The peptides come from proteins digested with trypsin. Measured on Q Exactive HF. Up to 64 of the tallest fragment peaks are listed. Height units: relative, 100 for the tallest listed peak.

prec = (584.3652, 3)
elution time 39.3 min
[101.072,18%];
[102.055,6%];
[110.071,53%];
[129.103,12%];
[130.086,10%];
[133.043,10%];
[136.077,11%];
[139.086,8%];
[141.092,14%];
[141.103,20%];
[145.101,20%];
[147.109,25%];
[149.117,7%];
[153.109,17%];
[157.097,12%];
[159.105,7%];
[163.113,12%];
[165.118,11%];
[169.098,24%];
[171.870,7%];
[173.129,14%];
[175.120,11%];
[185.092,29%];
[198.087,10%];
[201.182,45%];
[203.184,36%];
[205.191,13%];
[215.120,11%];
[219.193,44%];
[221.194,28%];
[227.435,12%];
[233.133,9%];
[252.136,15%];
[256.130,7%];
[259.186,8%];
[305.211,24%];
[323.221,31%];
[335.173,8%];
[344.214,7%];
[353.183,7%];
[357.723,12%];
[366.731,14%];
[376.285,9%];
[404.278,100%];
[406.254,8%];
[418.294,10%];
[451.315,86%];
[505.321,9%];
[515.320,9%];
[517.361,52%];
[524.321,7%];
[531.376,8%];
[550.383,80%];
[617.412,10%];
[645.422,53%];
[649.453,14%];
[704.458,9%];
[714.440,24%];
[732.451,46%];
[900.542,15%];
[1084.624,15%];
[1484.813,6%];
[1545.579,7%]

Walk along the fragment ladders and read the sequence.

The precursor sits at m/z 584.3652 with charge 3+, so the neutral mass is 1750.074 Da.

y series, read from the C-terminus, starting from water plus a proton (19.018):
y1 451.315: +432.297 = K(+304.21)
y2 550.383: +99.068 = V
y3 649.453: +99.070 = V
End of the y ladder to MH+: 1101.63 = a stretch that the mass alone does not identify

b ions, from the N-terminus, starting at a proton (1.007):
b1 404.278: +403.271 = V with the terminal +304.21
b2 517.361: +113.083 = L/I
b3 645.422: +128.061 = Q
b4 732.451: +87.029 = S
b6 900.542: +168.091 = a gap that fits A + P (order open)

Joining the ladders at b 900.542 and y 649.453: 202.09 = a gap that fits A + M, or T + T (order open)

So far the sequence reads [iTRAQ8plex]-VLQS<168.091><202.09>VVK[iTRAQ8plex], with masses in place of the unread parts. L is written for L/I.

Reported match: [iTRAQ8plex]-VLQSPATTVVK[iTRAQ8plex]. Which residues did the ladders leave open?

PA accounts for the 168.091 gap (calc. 168.090).
TT accounts for the 202.09 gap (calc. 202.095).
Its calculated mass is 1750.081 Da, and the precursor gives 1750.074.

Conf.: confident
Matched peaks: 101.072 = imm(Q), 305.211 = cleaved tag, 376.285 = a1, 404.278 = b1, 451.315 = y1, 517.361 = b2, 550.383 = y2, 645.422 = b3, 649.453 = y3, 704.458 = a4, 714.440 = b4-H2O, 732.451 = b4, 900.542 = b6, 1084.624 = b8-H2O